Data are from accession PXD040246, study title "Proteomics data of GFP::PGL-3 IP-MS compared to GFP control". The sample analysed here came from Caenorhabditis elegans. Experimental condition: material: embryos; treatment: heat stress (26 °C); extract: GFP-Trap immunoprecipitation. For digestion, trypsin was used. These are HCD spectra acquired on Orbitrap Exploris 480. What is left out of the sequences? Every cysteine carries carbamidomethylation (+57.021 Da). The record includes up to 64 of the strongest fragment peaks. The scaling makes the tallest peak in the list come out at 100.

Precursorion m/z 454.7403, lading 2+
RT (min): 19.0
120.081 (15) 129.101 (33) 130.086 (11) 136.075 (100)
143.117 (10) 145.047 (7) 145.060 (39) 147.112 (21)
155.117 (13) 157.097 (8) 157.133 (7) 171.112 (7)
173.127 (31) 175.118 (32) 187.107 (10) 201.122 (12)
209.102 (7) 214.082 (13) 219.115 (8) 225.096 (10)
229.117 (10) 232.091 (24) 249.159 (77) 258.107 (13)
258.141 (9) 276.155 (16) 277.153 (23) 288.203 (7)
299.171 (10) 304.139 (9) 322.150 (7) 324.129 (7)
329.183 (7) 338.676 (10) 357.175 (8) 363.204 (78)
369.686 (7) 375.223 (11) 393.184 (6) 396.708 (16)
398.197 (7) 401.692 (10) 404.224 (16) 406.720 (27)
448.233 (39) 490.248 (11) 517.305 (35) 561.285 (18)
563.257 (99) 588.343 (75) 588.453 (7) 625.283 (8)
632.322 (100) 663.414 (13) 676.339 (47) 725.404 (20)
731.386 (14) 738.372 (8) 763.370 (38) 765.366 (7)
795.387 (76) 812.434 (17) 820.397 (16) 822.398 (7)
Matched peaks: 147.112 (y1+ +K) | 276.155 (y2+ +E) | 375.223 (y3+ +V) | 490.248 (y4+ +D) | 561.285 (y5+ +A) | 632.322 (y6+ +A) | 795.387 (y7+ +Y) | 398.197 (y7++) | 277.153 (b2+ +LY) | 129.101 (y1-H2O+) | 130.086 (y1-NH3+) | 258.141 (y2-H2O+) | 249.159 (a2+) | 258.107 (internal-AAD) | 357.175 (internal-AADV) | 136.075 (imm Y)
Call: LYAADVEK - near certain, 99%
PTMs: none | Formula: C41H65N9O14 | Calculated mass: 907.4651 Da | Intensity explained: 36% | Bond coverage: 7 of 7 | Protein: Queuosine 5'-phosphate N-glycosylase/hydrolase (C11D2.4, O45069) | Position in protein: 325-332 | Taxon: Caenorhabditis elegans | Stretches of unproven order: none